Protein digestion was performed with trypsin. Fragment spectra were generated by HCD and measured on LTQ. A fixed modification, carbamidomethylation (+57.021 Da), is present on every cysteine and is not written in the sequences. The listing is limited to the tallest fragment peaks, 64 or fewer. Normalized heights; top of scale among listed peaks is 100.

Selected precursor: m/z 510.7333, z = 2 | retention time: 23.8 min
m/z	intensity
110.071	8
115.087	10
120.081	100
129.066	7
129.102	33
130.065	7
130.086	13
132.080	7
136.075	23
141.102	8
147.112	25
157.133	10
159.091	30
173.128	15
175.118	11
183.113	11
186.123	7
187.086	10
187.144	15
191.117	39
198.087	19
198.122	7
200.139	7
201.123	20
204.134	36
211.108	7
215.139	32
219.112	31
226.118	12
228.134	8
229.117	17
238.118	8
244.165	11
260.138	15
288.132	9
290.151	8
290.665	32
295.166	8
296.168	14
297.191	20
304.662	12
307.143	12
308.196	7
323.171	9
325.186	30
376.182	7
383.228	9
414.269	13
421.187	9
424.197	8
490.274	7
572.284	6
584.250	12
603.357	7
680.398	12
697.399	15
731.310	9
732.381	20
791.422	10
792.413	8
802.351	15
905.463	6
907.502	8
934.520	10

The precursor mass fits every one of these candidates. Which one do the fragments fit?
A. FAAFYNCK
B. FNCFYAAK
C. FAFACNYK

A, i.e. FAAFYNCK. Series b and y, matched ions: 8 for A, 1 for B and 4 for C.

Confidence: very strong
Peaks accounted for:
| m/z | ion |
|---|---|
| 147.11 | y1 +K |
| 307.14 | y2 +C |
| 421.19 | y3 +N |
| 584.25 | y4 +Y |
| 731.31 | y5 +F |
| 802.35 | y6 +A |
| 219.11 | b2 +FA |
| 290.15 | b3 +A |
| 129.10 | y1-H2O |
| 130.09 | y1-NH3 |
| 191.12 | a2 |
| 120.08 | imm(F) |
| 136.08 | imm(Y) |